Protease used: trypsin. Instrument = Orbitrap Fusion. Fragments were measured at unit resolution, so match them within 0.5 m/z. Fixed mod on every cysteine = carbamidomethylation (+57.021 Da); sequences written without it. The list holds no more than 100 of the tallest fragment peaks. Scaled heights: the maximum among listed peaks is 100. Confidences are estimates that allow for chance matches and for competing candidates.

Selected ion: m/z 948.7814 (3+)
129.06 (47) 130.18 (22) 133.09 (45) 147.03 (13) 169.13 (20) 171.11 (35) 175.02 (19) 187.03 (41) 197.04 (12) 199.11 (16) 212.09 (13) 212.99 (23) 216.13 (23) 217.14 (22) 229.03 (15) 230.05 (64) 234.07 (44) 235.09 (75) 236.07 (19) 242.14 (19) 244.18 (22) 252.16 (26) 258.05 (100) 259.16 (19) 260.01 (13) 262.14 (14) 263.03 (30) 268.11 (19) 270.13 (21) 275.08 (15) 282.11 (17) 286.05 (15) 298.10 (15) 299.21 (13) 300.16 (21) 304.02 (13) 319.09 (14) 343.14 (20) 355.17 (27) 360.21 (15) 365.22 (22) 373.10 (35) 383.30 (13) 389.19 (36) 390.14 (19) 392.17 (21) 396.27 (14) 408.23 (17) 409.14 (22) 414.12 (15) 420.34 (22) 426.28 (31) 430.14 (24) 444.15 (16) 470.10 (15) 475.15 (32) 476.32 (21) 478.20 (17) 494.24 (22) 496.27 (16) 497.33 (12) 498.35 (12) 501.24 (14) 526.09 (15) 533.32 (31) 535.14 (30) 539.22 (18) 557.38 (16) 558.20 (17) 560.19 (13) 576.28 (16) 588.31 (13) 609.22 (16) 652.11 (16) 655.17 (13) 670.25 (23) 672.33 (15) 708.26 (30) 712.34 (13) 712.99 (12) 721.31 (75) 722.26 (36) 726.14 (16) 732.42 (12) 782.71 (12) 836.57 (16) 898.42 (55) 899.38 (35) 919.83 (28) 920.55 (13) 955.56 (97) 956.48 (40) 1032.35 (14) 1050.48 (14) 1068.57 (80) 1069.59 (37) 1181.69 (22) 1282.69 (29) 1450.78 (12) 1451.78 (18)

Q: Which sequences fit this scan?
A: GASTDSGIDTTPCMPATILGPMHLTGSR (0.99)

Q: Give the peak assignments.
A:
955.56 y9
1068.57 y10
898.42 y8
129.06 b2
956.48 y9 iso1
1069.59 y10 iso1
899.38 y8 iso1
533.32 y5
1282.69 y12
670.25 y6
216.13 b3
420.34 y4
1181.69 y11
244.18 y2-H2O
175.02 y1
558.20 b7-H2O
576.28 b7
726.14 y14++
414.12 b5-H2O
501.24 b6-H2O
262.14 y2
319.09 y3
1450.78 y14

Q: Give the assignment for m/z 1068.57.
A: Peak m/z 1068.57 -> y10: the last 10 residues (LGPMHLTGSR), charge 1+.

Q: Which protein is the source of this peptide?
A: Signal-induced proliferation-associated 1-like protein 2 (Sipa1l2, Q5JCS6), residues 1261 to 1288.

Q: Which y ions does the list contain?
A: y1, y2, y3, y4, y5, y6, y8, y9, y10, y11, y12 and y14.